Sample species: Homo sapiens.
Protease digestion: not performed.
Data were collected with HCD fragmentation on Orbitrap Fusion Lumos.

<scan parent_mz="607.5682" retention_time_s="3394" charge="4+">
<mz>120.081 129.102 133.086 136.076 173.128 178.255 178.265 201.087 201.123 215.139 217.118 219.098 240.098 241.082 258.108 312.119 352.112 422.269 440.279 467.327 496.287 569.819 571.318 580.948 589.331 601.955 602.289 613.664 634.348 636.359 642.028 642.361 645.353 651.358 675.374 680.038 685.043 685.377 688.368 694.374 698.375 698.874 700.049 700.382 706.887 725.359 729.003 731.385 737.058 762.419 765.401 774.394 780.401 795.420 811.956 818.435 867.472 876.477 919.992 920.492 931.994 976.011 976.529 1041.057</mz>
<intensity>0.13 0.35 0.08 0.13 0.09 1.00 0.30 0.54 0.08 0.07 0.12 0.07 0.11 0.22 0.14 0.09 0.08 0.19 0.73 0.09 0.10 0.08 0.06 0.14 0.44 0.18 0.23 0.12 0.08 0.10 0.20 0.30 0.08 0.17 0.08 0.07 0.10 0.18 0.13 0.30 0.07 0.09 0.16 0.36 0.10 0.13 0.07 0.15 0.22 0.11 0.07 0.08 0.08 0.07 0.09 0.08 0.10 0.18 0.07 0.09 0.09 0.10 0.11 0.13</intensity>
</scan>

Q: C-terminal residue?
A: Alanine (A).

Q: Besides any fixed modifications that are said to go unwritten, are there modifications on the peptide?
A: No, nothing to report.

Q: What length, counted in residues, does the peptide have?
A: Its length is 21 residues.

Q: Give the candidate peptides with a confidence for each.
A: {"ADKKAVIQHFQEKVESLEQEA": "very high"}

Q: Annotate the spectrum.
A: {"120.081": "immonium F", "201.087": "y2-H2O+", "219.098": "y2+", "496.287": "b9++", "569.819": "b10++", "613.664": "b16+++", "651.358": "b17+++", "694.374": "b18+++", "698.375": "b12++", "698.874": "b12++ 13C", "737.058": "b19+++", "762.419": "b13++", "811.956": "b14++", "867.472": "b15-H2O++", "876.477": "b15++", "919.992": "b16++", "920.492": "b16++ 13C", "976.529": "b17++", "1041.057": "b18++"}